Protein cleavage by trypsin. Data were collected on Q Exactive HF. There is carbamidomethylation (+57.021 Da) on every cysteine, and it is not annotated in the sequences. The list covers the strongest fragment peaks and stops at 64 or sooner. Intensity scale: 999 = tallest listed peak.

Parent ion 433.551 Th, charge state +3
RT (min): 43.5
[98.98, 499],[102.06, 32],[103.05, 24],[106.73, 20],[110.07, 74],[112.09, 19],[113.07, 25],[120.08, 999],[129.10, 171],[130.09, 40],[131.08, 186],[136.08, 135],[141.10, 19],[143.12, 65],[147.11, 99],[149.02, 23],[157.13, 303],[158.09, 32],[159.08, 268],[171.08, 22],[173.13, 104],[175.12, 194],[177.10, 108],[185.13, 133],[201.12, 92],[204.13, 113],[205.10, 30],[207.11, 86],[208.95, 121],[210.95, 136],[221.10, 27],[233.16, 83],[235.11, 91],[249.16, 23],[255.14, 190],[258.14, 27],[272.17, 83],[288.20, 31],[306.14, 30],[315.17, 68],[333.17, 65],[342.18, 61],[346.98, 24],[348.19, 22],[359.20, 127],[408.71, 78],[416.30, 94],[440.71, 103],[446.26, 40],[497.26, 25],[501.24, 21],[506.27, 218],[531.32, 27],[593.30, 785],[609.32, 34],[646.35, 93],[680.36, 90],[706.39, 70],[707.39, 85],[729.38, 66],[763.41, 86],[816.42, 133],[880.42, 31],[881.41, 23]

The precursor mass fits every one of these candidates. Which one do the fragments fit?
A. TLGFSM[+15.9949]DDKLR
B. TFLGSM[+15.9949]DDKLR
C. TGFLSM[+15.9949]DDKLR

The peptide is TGFLSM[+15.9949]DDKLR (C).

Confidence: 99%
Assignments:
y1 175.12
y2 288.20
y3 416.30
y4 531.32
y5 646.35
y7 880.42
y7++ 440.71
y8++ 497.26
b2 159.08
b3 306.14
y1-NH3 158.09
y5-NH3++ 315.17
y7-CH4SO 816.42
y7-CH4SO++ 408.71
a2 131.08
int. FLS 348.19
immonium R-NH3 112.09
immonium F 120.08
Probable co-eluting peptide: TGISFSPR [z=2] - y3 359.20, y4 506.27, y5 593.30, y6 706.39, y7 763.41